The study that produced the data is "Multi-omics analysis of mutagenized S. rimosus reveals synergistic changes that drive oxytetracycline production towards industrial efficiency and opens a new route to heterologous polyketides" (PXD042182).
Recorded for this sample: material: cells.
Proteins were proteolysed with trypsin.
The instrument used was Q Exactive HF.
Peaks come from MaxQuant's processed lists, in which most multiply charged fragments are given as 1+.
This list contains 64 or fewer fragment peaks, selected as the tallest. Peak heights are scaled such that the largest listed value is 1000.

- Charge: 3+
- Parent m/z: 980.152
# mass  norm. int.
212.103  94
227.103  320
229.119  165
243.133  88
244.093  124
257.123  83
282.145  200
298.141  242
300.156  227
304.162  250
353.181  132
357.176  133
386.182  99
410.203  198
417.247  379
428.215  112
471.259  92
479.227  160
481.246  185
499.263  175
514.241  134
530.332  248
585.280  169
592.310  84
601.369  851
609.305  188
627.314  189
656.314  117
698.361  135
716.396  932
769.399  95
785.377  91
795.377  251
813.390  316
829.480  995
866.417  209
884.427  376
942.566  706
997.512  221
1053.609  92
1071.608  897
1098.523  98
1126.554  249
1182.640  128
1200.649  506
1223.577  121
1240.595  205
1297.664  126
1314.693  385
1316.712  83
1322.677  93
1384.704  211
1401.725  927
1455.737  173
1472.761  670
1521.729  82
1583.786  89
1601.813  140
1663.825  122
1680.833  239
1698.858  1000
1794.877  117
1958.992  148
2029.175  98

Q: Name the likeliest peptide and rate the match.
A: {"EVAAGAQWALENPEASNEELLDALIER": "99%"}

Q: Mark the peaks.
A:
| m/z | ion |
|---|---|
| 212.103 | internal-NP |
| 227.103 | internal-PE |
| 229.119 | b2 |
| 243.133 | internal-LE |
| 244.093 | internal-EN |
| 257.123 | internal-GAQ |
| 282.145 | b3-H2O |
| 298.141 | internal-PEA |
| 300.156 | b3 |
| 304.162 | y2 |
| 353.181 | b4-H2O |
| 357.176 | internal-LEN |
| 386.182 | internal-AQW |
| 410.203 | b5-H2O |
| 417.247 | y3 |
| 428.215 | b5 |
| 481.246 | b6-H2O |
| 530.332 | y4 |
| 592.310 | y10-NH3++ |
| 601.369 | y5 |
| 609.305 | b7-H2O |
| 627.314 | b7 |
| 716.396 | y6 |
| 795.377 | b8-H2O |
| 813.390 | b8 |
| 829.480 | y7 |
| 866.417 | b9-H2O |
| 884.427 | b9 |
| 942.566 | y8 |
| 997.512 | b10 |
| 1071.608 | y9 |
| 1126.554 | b11 |
| 1182.640 | y10-H2O |
| 1200.649 | y10 |
| 1223.577 | b12-NH3 |
| 1240.595 | b12 |
| 1297.664 | y11-NH3 |
| 1314.693 | y11 |
| 1384.704 | y12-NH3 |
| 1401.725 | y12 |
| 1455.737 | y13-NH3 |
| 1472.761 | y13 |
| 1583.786 | y14-H2O |
| 1601.813 | y14 |
| 1680.833 | y15-H2O |
| 1698.858 | y15 |
| 1794.877 | y16-H2O |

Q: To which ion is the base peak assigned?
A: m/z: 1698.858 | Ion: y15 | Description: the last 15 residues (PEASNEELLDALIER), charge 1+

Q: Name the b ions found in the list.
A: b2, b3, b5, b7, b8, b9, b10, b11 and b12.

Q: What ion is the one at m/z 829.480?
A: m/z 829.480 corresponds to y7, i.e. the last 7 residues (LDALIER), charge 1+.

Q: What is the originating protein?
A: DNA gyrase subunit A (gyrA2, A0ABY3Z2N0), residues 210 to 236.